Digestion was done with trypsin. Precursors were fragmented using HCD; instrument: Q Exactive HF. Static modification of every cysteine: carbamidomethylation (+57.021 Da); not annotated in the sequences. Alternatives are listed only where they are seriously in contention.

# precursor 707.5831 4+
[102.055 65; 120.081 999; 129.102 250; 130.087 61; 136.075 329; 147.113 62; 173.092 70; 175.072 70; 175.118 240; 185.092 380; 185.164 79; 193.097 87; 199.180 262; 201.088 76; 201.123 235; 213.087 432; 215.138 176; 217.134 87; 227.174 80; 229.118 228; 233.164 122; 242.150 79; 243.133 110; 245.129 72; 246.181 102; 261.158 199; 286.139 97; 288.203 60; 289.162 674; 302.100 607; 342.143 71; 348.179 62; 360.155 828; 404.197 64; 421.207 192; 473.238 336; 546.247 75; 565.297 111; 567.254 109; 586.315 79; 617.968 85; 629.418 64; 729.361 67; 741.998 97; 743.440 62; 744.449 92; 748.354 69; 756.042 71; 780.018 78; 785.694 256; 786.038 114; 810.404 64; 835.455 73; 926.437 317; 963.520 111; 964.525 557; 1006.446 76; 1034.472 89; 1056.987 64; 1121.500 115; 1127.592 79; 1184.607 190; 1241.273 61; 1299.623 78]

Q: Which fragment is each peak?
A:
imm. E	102.055
imm. F	120.081
imm. Y	136.075
y1	175.118
a2	185.092
internal-LI-CO	199.180
b2	213.087
internal-IE-CO	215.138
internal-PF-CO	217.134
internal-LI	227.174
internal-FL-CO	233.164
internal-IE	243.133
internal-PF	245.129
internal-FL	261.158
y2	289.162
b3-H2O	342.143
y5++	348.179
b3	360.155
y3	404.197
b4	473.238
y9-H2O++	546.247
y4	567.254
b5	586.315
y15+++	617.968
y19+++	785.694
y15++	926.437
y16++	1006.446
y8-H2O	1034.472
y17++	1056.987
y18++	1121.500
y21-NH3++	1299.623

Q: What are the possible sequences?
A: DPFLIETCPHVYFVGNQDKYDNR
Confidence: very high
Runners-up: none